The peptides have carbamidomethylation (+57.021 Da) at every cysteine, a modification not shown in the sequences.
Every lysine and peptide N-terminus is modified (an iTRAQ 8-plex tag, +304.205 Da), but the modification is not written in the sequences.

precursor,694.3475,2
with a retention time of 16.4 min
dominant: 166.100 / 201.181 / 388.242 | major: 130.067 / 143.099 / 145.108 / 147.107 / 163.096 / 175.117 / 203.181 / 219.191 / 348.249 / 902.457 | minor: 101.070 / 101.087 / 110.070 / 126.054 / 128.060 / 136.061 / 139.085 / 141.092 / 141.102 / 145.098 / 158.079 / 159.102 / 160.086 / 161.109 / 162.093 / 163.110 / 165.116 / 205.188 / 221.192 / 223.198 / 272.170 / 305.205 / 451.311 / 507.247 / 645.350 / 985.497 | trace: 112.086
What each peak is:
* 175.117 = y1 +R
* 902.457 = y9
* 645.350 = prec-H3PO4++
* 112.086 = imm. R-NH3
Proposed peptide: T[+79.9663]PTGSSLANR [tentative, 60%]; alternatively none of these [tentative, 40%]

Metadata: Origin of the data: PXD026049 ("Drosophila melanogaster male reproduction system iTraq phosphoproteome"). Source organism: Drosophila melanogaster. Conditions of this sample: material: male reproductive system (testis, accessory gland, ejaculatory duct, ejaculatory bulb); extract: TiO2 phosphopeptide enrichment; mixed conditions: Wolbachia wMel-infected and uninfected males, 3 replicates each. The proteins underwent trypsin digestion. Fragment spectra were generated by HCD and measured on Q Exactive HF.